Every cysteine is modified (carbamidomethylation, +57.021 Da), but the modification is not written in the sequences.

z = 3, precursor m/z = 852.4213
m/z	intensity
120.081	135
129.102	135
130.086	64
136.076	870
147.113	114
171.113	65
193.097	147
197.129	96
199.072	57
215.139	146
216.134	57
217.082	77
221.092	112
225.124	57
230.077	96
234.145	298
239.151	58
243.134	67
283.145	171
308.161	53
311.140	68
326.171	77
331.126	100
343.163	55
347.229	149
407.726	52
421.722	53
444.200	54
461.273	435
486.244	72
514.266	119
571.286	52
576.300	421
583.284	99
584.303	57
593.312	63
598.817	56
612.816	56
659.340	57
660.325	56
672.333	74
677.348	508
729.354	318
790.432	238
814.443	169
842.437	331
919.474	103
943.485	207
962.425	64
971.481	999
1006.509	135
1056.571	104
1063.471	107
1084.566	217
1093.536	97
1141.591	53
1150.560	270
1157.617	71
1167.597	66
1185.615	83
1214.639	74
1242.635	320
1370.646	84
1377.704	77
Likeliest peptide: VREEGTGLELTGYGSSEITN[+0.9840]NLSK
How sure: 75%
Lower-ranked matches: VREEGTGLELTGYGSSEITNN[+0.9840]LSK [20%]
The site of the modification is ambiguous.
What each peak is for the first candidate:
147.11: y1
234.15: y2
347.23: y3
461.27: y4
576.30: y5
677.35: y6
790.43: y7
919.47: y8
1006.51: y9
1093.54: y10
1150.56: y11
1370.65: y13
514.27: b4
571.29: b5
672.33: b6
729.35: b7
842.44: b8
421.72: b8++
971.48: b9
486.24: b9++
1084.57: b10
1185.62: b11
593.31: b11++
1242.64: b12
129.10: y1-H2O
130.09: y1-NH3
216.13: y2-H2O
659.34: y6-H2O
660.33: y6-NH3
239.15: b2-NH3
120.08: b2-NH3++
1167.60: b11-H2O
584.30: b11-H2O++
612.82: b12-H2O++
814.44: a8
943.49: a9
1056.57: a10
1157.62: a11
1214.64: a12
171.11: int(GL)
193.10: int(GY-CO)
197.13: int(LT-H2O)
199.07: int(SE-H2O)
215.14: int(LT)
217.08: int(SE)
221.09: int(GY)
225.12: int(LE-H2O)
230.08: int(N[+0.9840]N)
243.13: int(LE)
331.13: int(TN[+0.9840]N)
343.16: int(N[+0.9840]NL)
136.08: imm. Y

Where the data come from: Digestion was done with trypsin. Spectra were recorded on Q Exactive using HCD fragmentation.